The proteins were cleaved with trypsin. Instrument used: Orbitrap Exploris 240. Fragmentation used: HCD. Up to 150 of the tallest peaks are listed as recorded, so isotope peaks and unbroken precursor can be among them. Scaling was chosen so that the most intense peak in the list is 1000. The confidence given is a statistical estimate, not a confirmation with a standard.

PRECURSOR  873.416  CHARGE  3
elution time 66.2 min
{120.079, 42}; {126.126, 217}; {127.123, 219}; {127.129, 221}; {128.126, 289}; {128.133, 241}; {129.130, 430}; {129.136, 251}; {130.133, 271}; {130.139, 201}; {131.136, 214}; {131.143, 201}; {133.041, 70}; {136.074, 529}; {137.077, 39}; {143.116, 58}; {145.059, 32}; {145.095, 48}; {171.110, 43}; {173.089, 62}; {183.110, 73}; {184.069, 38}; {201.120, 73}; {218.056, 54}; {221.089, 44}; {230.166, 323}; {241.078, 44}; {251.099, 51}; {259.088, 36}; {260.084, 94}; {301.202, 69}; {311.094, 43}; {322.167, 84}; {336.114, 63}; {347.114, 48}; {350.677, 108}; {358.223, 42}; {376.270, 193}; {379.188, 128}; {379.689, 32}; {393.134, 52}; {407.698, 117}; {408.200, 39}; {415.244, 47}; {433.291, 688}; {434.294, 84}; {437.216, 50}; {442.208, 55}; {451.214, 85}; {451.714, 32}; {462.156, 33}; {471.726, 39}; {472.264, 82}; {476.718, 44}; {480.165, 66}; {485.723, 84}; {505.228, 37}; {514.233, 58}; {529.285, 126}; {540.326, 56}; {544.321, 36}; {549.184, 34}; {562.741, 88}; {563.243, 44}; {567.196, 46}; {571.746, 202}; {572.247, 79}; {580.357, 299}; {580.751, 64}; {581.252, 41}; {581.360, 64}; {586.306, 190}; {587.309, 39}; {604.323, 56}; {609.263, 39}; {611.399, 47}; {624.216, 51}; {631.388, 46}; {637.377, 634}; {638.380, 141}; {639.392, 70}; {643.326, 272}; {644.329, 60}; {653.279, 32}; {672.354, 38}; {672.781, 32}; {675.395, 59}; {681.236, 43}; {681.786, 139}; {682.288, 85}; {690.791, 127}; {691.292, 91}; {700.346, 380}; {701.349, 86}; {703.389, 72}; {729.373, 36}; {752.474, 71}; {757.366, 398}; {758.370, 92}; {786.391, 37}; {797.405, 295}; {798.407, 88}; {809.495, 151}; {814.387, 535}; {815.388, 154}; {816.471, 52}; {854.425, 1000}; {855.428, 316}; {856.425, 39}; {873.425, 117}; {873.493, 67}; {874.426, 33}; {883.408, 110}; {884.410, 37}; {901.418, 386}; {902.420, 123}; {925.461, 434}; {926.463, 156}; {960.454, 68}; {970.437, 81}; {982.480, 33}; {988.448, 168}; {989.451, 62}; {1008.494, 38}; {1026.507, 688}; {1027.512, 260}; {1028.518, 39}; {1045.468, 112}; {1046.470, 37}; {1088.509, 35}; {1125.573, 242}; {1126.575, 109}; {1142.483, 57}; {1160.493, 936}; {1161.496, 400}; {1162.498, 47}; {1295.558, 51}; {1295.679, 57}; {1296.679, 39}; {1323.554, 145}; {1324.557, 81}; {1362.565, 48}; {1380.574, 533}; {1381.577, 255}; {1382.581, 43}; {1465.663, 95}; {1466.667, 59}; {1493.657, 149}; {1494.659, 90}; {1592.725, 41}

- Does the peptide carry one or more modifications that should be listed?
  Yes, this peptide carries a TMT 6/10/11-plex tag on the N-terminus, carbamidomethylation on C22 and a TMT 6/10/11-plex tag on K26.

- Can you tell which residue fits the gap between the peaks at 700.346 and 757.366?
  It works out to 57.020, which fits glycine (G) (residue mass 57.021).

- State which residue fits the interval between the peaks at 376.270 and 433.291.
  It works out to 57.021, which fits glycine (G) (residue mass 57.021).

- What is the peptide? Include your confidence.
  (tmt)-AGGGGGGGGGSSGDYGLVTAGC(cam)GFGK(tmt) (confidence 99%)

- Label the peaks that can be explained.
  y_1 376.270, y_2 433.291, y_3 580.357, y_4 637.377, y_5 797.405, y_6 854.425, y_7 925.461, y_8 1026.507, y_9 1125.573, y_11 1295.679, b_1 301.202, b_2 358.223, b_3 415.244, b_4 472.264, b_5 529.285, b_6 586.306, b_7 643.326, b_8 700.346, b_9 757.366, b_10 814.387, b_11 901.418, b_12 988.448, b_13 1045.468, b_14 1160.493, b_15 1323.554, b_16 1380.574, b_17 1493.657, b_18 1592.725, y_8-H2O 1008.494, b_11-H2O 883.408, b_12-H2O 970.437, b_14-H2O 1142.483, b_16-H2O 1362.565, a_8 672.354, a_9 729.373, a_10 786.391, a_11 873.425, a_12 960.454, a_15 1295.558, a_17 1465.663, int. GL-CO 143.116, int. GS 145.059, int. TA-CO 145.095, int. GL 171.110, int. TA 173.089, int. VT-H2O 183.110, int. VT 201.120, int. GC(cam) 218.056, int. YG 221.089, int. SGD 260.084, int. GDY 336.114, int. SSGD 347.114, int. GDYG 393.134, Imm-F 120.079, Imm-C(cam) 133.041, Imm-Y 136.074, cleaved tag 230.166, tag reporter 126.126, tag reporter 127.123, tag reporter 127.129, tag reporter 128.126, tag reporter 128.133, tag reporter 129.130, tag reporter 129.136, tag reporter 130.133, tag reporter 130.139, tag reporter 131.136, tag reporter 131.143, Imm-Y 13C 137.077, y_2 13C 434.294, y_3 13C 581.360, b_6 13C 587.309, y_4 13C 638.380, b_7 13C 644.329, b_8 13C 701.349, b_9 13C 758.370, y_5 13C 798.407, b_10 13C 815.388, y_6 13C 855.428, y_6 13C2 856.425, a_11 13C 874.426, b_11-H2O 13C 884.410, b_11 13C 902.420, y_7 13C 926.463, b_12 13C 989.451, y_8 13C 1027.512, y_8 13C2 1028.518, b_13 13C 1046.470, y_9 13C 1126.575, b_14 13C 1161.496, b_14 13C2 1162.498, y_11 13C 1296.679, b_15 13C 1324.557, b_16 13C 1381.577, b_16 13C2 1382.581, a_17 13C 1466.667, b_17 13C 1494.659

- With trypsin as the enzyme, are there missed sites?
  There are none.